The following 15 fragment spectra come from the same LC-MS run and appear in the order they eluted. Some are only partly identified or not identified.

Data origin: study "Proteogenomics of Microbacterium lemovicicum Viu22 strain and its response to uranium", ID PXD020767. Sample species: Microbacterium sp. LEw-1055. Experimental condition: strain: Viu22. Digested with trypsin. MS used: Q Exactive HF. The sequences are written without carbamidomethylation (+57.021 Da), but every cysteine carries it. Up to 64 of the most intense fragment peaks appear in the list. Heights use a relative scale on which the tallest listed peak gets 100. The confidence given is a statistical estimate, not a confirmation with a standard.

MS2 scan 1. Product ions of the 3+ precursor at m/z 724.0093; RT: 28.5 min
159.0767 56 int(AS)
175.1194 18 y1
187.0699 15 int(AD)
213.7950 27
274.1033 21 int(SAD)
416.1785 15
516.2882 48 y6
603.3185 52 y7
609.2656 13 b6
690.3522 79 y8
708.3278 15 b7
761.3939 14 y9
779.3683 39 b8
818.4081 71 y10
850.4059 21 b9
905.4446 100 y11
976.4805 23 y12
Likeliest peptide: PETHGSVAASADAASGASSGGVAGR - very high, 99%

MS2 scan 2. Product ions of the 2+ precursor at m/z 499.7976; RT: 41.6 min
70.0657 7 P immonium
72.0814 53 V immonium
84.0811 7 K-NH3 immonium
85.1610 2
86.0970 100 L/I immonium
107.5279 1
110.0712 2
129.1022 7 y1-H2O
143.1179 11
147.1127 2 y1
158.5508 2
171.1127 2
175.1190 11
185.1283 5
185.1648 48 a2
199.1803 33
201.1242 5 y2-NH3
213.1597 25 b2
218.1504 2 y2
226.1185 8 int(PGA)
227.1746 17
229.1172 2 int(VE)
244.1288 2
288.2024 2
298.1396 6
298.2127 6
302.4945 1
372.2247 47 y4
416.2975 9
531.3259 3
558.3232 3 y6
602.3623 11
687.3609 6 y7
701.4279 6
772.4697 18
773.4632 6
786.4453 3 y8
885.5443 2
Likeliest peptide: VLVESVPGAK - very high, 99%
Likely interfering peptide: ILAVADKLR [z=2] - y1 175.1190, b2 227.1746, y2 288.2024, b3 298.2127, y3 416.2975, y4 531.3259, y5 602.3623, y6 701.4279, y7 772.4697

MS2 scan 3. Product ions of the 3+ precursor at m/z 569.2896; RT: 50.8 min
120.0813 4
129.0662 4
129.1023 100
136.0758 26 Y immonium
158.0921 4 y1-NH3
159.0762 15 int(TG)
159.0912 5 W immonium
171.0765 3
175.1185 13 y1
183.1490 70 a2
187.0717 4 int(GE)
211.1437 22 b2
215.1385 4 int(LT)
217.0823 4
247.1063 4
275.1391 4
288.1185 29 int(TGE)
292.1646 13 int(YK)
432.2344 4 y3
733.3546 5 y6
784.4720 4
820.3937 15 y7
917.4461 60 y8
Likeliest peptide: PLTGEYKPSTAEWAR - high, 90%

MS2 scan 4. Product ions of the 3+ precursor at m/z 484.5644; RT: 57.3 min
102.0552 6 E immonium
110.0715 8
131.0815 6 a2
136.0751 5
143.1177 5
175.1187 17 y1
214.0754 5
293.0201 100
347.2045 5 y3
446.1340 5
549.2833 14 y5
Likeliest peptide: SASGGTVEDVMAATR - low, 60%

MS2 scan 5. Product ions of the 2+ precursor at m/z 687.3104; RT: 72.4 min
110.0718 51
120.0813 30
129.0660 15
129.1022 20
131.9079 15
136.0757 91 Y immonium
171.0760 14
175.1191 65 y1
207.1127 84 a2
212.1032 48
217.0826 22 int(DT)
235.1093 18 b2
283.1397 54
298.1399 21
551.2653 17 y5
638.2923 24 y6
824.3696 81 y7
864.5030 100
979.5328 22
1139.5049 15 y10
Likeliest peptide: AYDTVWSTMSGR - high, 90%

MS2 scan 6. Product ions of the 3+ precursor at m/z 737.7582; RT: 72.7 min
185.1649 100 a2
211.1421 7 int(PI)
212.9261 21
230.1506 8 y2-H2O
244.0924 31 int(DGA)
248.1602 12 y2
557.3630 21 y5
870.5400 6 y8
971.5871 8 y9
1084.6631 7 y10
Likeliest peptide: VIDGAVDDLTKITGQKPIVTK - high, 90%

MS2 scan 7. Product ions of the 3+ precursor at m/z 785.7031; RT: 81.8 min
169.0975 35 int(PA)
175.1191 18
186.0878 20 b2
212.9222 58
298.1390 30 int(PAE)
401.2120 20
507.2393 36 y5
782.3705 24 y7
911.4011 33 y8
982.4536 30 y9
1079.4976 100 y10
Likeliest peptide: GQGCIVGAGALEYPAEFQGSSEK - high, 90%

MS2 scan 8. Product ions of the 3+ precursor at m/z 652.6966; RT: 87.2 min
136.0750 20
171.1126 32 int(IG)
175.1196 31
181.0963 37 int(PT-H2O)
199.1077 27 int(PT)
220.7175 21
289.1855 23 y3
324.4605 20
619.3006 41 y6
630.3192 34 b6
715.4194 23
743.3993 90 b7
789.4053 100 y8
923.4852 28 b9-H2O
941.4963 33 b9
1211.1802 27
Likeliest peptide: GRETSVIPTIIGLSQDAAK - high, 90%

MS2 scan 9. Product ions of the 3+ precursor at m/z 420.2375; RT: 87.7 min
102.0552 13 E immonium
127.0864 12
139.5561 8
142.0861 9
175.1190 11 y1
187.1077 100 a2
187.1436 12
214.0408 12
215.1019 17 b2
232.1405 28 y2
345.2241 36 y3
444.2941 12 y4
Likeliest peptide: DVVTITGEVLGR - high, 90%

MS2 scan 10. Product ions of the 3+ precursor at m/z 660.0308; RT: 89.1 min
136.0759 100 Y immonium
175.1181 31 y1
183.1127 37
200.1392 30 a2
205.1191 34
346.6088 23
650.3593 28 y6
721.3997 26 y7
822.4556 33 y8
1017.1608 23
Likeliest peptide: QVIIIGSGPAGYTAAVYAAR - low, 60%

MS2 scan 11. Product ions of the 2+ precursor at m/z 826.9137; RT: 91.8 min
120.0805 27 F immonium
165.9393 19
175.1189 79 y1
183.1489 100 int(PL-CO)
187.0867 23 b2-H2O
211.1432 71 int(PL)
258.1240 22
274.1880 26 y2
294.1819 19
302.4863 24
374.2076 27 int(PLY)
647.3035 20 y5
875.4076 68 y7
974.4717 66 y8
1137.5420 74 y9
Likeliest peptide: FGTPLYVLDEDEVR - high, 90%

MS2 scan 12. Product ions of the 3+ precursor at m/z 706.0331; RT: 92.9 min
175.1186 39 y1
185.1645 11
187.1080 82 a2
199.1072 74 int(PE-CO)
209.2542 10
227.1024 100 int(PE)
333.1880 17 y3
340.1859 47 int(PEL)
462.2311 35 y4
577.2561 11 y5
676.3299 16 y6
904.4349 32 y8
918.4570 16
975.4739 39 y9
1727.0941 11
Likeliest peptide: DVPELVVFNKADLVDEGTR - high, 90%

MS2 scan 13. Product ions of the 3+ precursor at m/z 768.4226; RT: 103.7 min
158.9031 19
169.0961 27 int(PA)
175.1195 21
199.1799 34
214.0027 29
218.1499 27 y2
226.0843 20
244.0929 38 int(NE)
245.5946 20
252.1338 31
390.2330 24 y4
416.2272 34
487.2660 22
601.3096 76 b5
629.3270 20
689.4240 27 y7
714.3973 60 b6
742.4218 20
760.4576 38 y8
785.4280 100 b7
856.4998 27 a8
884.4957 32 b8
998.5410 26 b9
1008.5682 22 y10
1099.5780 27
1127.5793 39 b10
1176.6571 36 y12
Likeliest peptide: RMLAELAVNEPATFASLVATAK - very high, 99%

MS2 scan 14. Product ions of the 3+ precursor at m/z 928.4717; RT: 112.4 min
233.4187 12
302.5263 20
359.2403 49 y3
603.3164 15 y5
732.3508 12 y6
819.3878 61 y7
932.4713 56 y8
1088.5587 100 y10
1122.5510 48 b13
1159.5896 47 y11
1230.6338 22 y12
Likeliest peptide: SAVAGVAGHSVGEFAAAAAAGVLSEEDALR - high, 90%

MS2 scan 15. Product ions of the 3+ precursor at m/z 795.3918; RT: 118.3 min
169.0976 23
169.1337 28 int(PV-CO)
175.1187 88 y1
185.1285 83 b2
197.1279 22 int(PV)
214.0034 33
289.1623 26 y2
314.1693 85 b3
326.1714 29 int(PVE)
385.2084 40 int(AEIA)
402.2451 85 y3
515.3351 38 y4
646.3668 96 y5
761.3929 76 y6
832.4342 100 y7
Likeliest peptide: LAEIAADPVEVDDDVADMIINR - high, 90%